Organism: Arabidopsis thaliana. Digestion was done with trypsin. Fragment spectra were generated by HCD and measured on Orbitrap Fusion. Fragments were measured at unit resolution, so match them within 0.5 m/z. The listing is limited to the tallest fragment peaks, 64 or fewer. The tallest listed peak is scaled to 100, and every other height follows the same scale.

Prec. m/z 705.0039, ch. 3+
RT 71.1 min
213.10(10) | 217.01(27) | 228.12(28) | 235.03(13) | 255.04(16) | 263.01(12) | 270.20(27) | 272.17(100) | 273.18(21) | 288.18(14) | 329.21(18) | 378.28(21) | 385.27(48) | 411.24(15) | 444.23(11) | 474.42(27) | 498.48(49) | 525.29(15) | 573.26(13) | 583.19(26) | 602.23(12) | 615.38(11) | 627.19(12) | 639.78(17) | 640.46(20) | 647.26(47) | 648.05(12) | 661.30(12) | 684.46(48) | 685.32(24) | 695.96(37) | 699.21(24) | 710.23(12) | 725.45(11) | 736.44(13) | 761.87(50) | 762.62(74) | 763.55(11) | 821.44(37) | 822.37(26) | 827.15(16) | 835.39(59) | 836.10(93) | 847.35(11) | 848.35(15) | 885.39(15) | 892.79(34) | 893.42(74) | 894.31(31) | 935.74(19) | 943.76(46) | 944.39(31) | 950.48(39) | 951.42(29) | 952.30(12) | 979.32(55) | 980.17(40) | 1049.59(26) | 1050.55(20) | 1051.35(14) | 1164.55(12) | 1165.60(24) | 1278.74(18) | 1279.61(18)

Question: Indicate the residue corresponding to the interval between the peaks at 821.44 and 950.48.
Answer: The distance between the peaks is 129.04, which fits the residue mass of glutamate (E), 129.04.

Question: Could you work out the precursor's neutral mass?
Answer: By the relation M = (m/z − 1.00728) × 3, M is 2111.990 Da.

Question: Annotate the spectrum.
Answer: y2+ +PR (272.17), y3+ +L (385.27), y4+ +L (498.48), y5+ +W (684.46), y6+ +H (821.44), y6++ (411.24), y7+ +E (950.48), y8+ +V (1049.59), y8++ (525.29), y9+ +D (1164.55), y9++ (583.19), y10+ +N (1278.74), y10++ (639.78), y12++ +DE (761.87), y14++ +DF (892.79), y15++ +T (943.76), y16++ +A (979.32), b3+ +GVA (228.12), b4+ +T (329.21), b5+ +D (444.23), b12++ (647.26), b6-H2O+ or b11-H2O++ (573.26), b8+ or y13++ (835.39), prec-H2O+++ (699.21), y5+ iso1 (685.32), y7+ iso1 (951.42), y8+ iso1 (1050.55), y10+ iso1 (1279.61)

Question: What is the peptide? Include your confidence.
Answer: GVATDFDENDVEHWLLPR [confident, 99%]

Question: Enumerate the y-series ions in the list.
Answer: y2, y3, y4, y5, y6, y7, y8, y9, y10, y12, y14, y15 and y16.

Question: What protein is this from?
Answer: Glycylpeptide N-tetradecanoyltransferase 1 (NMT1, Q9LTR9), residues 297 to 314.

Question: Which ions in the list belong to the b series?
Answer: b3, b4, b5 and b12.

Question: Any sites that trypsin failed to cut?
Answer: No missed sites.